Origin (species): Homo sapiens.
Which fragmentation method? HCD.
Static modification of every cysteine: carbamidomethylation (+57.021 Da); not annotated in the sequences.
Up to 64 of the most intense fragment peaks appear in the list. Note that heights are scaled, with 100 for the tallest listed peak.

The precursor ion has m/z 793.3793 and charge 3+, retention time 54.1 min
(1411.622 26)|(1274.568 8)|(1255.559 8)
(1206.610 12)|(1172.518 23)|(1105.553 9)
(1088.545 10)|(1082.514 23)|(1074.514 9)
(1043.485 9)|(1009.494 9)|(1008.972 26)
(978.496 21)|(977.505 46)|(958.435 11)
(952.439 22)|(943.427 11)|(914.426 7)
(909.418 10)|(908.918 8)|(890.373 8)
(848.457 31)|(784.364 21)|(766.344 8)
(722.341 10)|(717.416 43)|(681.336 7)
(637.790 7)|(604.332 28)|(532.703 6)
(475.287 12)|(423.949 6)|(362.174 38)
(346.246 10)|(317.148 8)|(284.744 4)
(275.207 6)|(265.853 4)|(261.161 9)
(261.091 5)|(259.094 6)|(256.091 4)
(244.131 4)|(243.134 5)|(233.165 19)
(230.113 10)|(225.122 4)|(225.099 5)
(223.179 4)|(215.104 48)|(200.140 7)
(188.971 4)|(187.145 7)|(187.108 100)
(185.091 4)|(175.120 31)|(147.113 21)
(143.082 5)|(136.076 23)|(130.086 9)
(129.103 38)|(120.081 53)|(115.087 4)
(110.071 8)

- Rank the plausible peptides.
  1. DVFISHSQEETQEMLEEAKK	99%

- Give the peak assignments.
    147.113 y1
  275.207 y2
  346.246 y3
  475.287 y4
  604.332 y5
  717.416 y6
  848.457 y7
  977.505 y8
  1105.553 y9
  1206.610 y10
  908.918 y15++
  1008.972 y17++
  1082.514 y18++
  215.104 b2
  362.174 b3
  914.426 b8
  1043.485 b9
  1172.518 b10
  952.439 b16++
  129.103 y1-H2O
  130.086 y1-NH3
  1088.545 y9-NH3
  681.336 b6-H2O
  1255.559 b11-H2O
  943.427 b16-H2O++
  187.108 a2
  200.140 internal-AK
  225.099 internal-SH
  225.122 internal-LE-H2O
  230.113 internal-TQ
  233.165 internal-FI-CO
  243.134 internal-LE
  259.094 internal-EE
  261.091 internal-EM
  261.161 internal-FI
  110.071 H immonium
  120.081 F immonium
  909.418 y15++ iso1

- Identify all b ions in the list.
  b2, b3, b8, b9, b10 and b16.

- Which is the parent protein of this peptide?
  Prefoldin subunit 4 (PFDN4, Q9NQP4), residues 73 to 92.

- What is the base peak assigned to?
  The m/z 187.108 peak is a2, meaning the first 2 residues (DV), charge 1+, minus CO.